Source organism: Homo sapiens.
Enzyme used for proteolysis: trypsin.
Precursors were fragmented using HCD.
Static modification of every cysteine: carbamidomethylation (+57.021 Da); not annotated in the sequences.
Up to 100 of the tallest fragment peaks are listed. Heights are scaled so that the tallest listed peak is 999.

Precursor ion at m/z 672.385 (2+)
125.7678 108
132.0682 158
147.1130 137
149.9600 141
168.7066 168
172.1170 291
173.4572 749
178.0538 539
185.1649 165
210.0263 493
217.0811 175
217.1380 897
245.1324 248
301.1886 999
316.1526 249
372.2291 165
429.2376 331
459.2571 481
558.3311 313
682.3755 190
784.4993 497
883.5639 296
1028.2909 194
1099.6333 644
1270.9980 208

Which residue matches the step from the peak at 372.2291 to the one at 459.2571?
Between the peaks lies a gap of 87.0280, matching serine (S), for which the residue mass is 87.0320.

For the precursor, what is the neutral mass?
The expression (m/z − 1.00728) × 2 evaluates to 1342.755 Da.

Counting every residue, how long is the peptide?
The peptide has 13 residues.

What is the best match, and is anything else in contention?
MLSEVLLVSAPGK (99%)

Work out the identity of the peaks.
147.1130 y1 | 217.0811 SE internal | 217.1380 a2 | 245.1324 b2 | 301.1886 y3 | 316.1526 SEV internal | 372.2291 y4 | 429.2376 LSEV internal | 459.2571 y5 | 558.3311 y6 | 784.4993 y8 | 883.5639 y9 | 1099.6333 y11

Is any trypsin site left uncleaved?
None present.

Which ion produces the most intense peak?
The peak at m/z 301.1886 is assigned to y3, which represents the last 3 residues (PGK), charge 1+.

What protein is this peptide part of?
Mevalonate kinase (MVK, Q03426), residues 1 to 13.